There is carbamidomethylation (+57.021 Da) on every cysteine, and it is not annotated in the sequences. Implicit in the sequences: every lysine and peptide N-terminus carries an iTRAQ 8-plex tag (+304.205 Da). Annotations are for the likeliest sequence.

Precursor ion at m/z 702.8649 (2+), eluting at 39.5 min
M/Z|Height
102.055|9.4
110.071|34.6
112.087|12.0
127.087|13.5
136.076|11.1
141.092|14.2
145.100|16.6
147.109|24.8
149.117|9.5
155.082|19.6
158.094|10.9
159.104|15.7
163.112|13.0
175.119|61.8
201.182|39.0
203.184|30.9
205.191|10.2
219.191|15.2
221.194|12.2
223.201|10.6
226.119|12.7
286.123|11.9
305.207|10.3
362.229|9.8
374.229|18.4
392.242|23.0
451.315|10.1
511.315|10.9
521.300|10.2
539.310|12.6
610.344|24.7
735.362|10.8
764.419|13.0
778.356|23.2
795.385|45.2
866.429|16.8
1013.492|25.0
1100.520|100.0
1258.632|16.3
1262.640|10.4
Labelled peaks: y1 +R (175.119), y7 (795.385), y8 +A (866.429), y9 +F (1013.492), b1 +S (392.242), b2 +F (539.310), b3 +A (610.344), b5 +PG (764.419), y1-NH3 (158.094), y7-NH3 (778.356), b2-H2O (521.300), a2 (511.315), internal-APG (226.119), internal-PGM (286.123), R-NH3 immonium (112.087)
First choice: SFAPGMSTFR, probability 99%
Mods: only the fixed ones; Calculated monoisotopic mass: 1403.7174 Da; Precursor error: -1.5 ppm; Intensity explained: 39%; Backbone bonds with an ion: 5 of 9; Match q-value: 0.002; Observed mass: 1403.715 Da; Stretches of unproven order: P4-G5, M6-F9

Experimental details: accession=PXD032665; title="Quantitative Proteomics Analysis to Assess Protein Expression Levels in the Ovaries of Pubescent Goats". The origin of the sample is Capra hircus. Experimental condition: strain: Anhui white goat; material: ovary; itraq mix: prepubertal and pubertal ovaries. Proteolytic enzyme: trypsin. MS/MS acquired on Q Exactive HF.